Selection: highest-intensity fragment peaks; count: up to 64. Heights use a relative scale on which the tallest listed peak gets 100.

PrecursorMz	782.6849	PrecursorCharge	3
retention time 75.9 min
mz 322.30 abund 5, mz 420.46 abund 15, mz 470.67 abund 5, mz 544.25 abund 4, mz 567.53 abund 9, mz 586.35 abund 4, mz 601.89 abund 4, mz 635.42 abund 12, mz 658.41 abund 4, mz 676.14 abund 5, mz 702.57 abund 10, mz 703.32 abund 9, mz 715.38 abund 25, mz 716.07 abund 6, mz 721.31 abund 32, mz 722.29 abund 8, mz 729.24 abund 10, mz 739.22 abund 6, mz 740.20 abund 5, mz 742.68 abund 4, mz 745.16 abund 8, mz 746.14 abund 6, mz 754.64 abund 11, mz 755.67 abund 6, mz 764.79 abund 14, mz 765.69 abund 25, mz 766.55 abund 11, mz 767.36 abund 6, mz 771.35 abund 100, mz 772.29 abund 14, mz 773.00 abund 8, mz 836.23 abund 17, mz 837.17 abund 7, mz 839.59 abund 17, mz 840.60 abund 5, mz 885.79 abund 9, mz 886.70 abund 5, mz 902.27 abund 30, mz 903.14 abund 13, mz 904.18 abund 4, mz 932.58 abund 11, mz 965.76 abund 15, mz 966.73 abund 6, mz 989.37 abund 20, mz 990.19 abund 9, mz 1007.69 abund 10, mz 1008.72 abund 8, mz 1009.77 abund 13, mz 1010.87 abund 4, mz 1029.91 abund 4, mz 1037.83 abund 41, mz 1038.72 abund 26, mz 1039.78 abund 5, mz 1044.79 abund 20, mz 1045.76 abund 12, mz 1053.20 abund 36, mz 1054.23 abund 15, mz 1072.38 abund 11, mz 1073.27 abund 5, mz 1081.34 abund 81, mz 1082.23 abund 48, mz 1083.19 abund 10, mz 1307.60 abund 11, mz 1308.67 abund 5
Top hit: GQSGSC(+57.02)VDVNEC(+57.02)LTPGVC(+71.04)AHGK
Probability correct: 70%
Close rivals: anything else [30%]
Annotated peaks: 420.46 -> y(8)(2+), 470.67 -> y(9)(2+), 567.53 -> b(11)(2+), 586.35 -> y(5), 658.41 -> b(7)-18, 676.14 -> b(7), 721.31 -> y(20)(3+), 729.24 -> y(13)(2+), 754.64 -> b(14)(2+), 836.23 -> y(15)(2+), 839.59 -> y(8), 840.60 -> y(8) iso1, 885.79 -> y(16)(2+), 965.76 -> y(17)(2+), 1037.83 -> y(19)(2+), 1053.20 -> y(10), 1054.23 -> y(10) iso1, 1081.34 -> y(20)(2+)

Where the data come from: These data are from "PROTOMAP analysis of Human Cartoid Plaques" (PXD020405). The biological material was derived from Homo sapiens. The sample: material: carotid atherosclerotic plaque tissue; clinical group: carotid atherosclerosis; method: SDS-PAGE in-gel tryptic digest, label-free LC-MS/MS; fraction: gel band 3. Protein digestion was performed with trypsin. How were the ions fragmented? By CID. Fragment masses are of low resolution, good to about 0.5 m/z.